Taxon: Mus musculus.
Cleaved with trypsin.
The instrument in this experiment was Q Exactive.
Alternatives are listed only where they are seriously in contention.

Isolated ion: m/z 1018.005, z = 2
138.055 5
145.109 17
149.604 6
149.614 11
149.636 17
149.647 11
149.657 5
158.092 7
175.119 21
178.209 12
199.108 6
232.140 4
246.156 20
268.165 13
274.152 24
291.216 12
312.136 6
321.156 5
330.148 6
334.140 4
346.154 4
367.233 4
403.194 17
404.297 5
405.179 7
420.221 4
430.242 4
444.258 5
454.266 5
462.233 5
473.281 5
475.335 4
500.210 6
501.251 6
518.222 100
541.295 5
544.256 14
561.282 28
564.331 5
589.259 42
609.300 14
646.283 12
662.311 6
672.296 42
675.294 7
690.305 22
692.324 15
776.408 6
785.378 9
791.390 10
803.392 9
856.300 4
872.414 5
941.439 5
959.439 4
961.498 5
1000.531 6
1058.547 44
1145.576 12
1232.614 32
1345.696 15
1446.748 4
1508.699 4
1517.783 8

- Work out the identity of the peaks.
  175.119 [y1], 232.140 [y2], 561.282 [y5], 692.324 [y6], 791.390 [y7], 961.498 [y9], 1058.547 [y10], 1145.576 [y11], 1232.614 [y12], 1345.696 [y13], 1446.748 [y14], 1517.783 [y15], 274.152 [b1], 403.194 [b2], 518.222 [b3], 589.259 [b4], 690.305 [b5], 803.392 [b6], 158.092 [y1-NH3], 346.154 [y3-NH3], 544.256 [y5-NH3], 675.294 [y6-NH3], 500.210 [b3-H2O], 672.296 [b5-H2O], 785.378 [b6-H2O], 872.414 [b7-H2O], 959.439 [b8-H2O], 246.156 [a1], 662.311 [a5], 199.108 [int. PT], 268.165 [int. PAV], 312.136 [int. MPT-H2O], 330.148 [int. MPT], 367.233 [int. PAVV], 145.109 [cleaved tag]

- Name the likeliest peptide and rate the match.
  (+144.10)-EEDATLSSPAVVMPTMGR [confident, 99%]

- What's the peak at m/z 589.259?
  m/z 589.259 corresponds to b4, i.e. the first 4 residues (EEDA), charge 1+.

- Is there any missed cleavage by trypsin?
  There are none.